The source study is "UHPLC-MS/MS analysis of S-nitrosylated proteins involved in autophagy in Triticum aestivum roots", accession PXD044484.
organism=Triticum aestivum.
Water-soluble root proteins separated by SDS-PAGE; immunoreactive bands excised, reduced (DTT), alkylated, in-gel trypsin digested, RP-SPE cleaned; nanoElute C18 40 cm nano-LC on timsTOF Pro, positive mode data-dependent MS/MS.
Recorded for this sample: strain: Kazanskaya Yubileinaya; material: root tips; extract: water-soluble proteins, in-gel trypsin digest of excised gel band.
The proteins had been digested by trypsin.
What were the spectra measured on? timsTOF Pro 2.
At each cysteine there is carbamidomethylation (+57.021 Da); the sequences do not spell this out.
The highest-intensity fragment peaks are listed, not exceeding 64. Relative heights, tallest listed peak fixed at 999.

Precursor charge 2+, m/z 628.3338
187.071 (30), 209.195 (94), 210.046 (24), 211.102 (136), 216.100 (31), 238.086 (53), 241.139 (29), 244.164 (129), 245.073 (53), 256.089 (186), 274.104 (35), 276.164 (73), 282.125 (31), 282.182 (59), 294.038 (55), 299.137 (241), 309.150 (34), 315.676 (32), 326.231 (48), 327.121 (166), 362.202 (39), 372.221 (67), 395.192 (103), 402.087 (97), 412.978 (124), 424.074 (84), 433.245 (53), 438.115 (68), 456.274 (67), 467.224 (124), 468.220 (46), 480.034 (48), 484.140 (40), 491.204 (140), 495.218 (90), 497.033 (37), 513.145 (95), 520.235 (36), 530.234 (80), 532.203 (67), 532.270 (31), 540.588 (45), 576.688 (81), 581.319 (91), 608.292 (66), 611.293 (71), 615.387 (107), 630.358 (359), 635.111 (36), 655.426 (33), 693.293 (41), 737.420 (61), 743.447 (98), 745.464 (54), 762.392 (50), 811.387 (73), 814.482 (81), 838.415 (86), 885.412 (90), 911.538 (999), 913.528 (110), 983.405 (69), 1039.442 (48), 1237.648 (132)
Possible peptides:
  EGSAPALPETKR - 99%
Modifications: none
Chemical formula: C53H90N16O19
Monoisotopic mass: 1254.6568 Da
Precursor error: -3.0 ppm
Share of listed intensity explained: 37%
Bonds covered: 6 of 11
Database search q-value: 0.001
Measured neutral mass: 1254.653 Da
Order not shown by the fragments: E1-G2, P8-R12
Fragment ions: 630.358 -> y5+, 743.447 -> y6+, 372.221 -> y6++, 814.482 -> y7+, 911.538 -> y8+, 456.274 -> y8++, 187.071 -> b2+, 274.104 -> b3+, 256.089 -> b3-H2O+, 495.218 -> b6-H2O+, 608.292 -> b7-H2O+, 532.270 -> b11-H2O++, 216.100 -> internal-GSA, 282.182 -> internal-PAL